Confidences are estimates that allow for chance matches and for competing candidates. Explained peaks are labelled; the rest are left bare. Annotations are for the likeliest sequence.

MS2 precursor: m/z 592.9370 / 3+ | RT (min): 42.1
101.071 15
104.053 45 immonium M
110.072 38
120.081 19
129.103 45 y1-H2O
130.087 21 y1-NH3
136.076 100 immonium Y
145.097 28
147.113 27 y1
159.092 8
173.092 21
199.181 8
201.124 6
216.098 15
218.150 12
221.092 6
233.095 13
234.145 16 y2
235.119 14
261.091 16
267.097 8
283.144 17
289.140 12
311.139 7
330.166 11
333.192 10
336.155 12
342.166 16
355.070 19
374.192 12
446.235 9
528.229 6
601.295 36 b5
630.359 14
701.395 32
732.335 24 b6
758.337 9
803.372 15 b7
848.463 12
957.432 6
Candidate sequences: {"IRDTDMASEM(ox)VNYSK at M+1": 0.45, "IRDTDMASEM(ox)VN(deam)YSK": 0.35, "none of these": 0.20}
The extra dalton could be deamidation or an isotope peak.
Observed mass: 1775.789 Da (M+1 peak)

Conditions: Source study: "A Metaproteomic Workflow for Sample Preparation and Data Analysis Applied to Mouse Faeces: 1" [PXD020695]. Recorded for this sample: organism: mouse gut metagenome; material: faeces. Proteins were cut into peptides with trypsin. These are HCD spectra acquired on Q Exactive HF.